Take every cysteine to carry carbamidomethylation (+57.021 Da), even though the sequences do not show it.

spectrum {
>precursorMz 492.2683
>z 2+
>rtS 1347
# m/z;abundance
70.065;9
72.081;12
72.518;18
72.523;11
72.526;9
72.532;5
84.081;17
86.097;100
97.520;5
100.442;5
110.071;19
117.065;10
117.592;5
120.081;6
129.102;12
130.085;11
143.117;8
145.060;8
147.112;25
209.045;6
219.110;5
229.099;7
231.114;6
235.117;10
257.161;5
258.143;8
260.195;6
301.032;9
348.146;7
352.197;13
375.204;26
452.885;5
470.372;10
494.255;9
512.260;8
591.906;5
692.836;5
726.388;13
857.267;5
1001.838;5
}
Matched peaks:
ion	m/z
y_1 +K	147.112
y_3 +PM	375.204
y_4 +H	512.260
y_6 +TL	726.388
b_2 +SG	145.060
b_3 +L	258.143
y_1-H2O	129.102
y_1-NH3	130.085
a_2	117.065
int(PM)	229.099
int(HP)	235.117
int(TLH)	352.197
immonium P	70.065
immonium K-NH3	84.081
immonium L/I	86.097
immonium H	110.071
Candidates, best first:
- SGLTLHPMK - almost certain, 99%
Formula: C43H74N12O12S
Calculated mass: 982.5270 Da
Mass error: -5.0 ppm
Share of listed intensity explained: 64%
Bond coverage: 5 of 8
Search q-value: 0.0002
Source protein: Nitrogen regulatory protein P-II (glnB, A0A0K2GJU3)
Organism: Nitrospira moscoviensis
Observed mass: 982.522 Da

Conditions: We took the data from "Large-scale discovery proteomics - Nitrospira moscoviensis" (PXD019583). Sampled organism(s): Nitrospira moscoviensis. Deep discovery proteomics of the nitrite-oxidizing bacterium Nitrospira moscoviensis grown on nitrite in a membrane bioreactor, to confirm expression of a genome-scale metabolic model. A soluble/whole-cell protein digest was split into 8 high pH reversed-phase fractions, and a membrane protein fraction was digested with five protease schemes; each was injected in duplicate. Conditions of this sample: run type: fraction series; strain: M-1; genome: NZ_CP011801.1; material: cells; medium: NOB mineral salts medium with nitrite; setting: membrane bioreactor, steady state; extract: soluble protein fraction, high pH reversed-phase fractionated; fraction: high pH fraction 5. Enzymatic digestion was performed using trypsin. Mass spectrometer used: Q Exactive.